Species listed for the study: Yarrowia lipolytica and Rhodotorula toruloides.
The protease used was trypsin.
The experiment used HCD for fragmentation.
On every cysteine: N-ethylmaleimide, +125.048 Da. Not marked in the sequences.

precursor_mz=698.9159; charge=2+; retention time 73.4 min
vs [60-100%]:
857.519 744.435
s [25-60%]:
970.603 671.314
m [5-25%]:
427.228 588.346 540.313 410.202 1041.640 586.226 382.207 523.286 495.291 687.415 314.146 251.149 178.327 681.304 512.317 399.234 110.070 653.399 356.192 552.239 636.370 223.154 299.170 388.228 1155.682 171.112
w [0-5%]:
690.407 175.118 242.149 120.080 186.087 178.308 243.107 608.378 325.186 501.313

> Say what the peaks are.
b2: 171.112
y1: 175.118
int. AN: 186.087
b3: 242.149
int. GAN: 243.107
int. NAI: 299.170
int. GANA: 314.146
b4: 356.192
y4: 388.228
a5: 399.234
b5-17: 410.202
b5: 427.228
y5: 501.313
y11-18(2+): 512.317
b6-17: 523.286
b6: 540.313
y6: 588.346
b7-17: 636.370
b7: 653.399
y7: 687.415
precursor-17(2+): 690.407
y8: 744.435
y9: 857.519
y10: 970.603
y11: 1041.640
y12: 1155.682

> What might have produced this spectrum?
LGANAILGVSIAAAR
Confidence: 0.99
Also possible: none found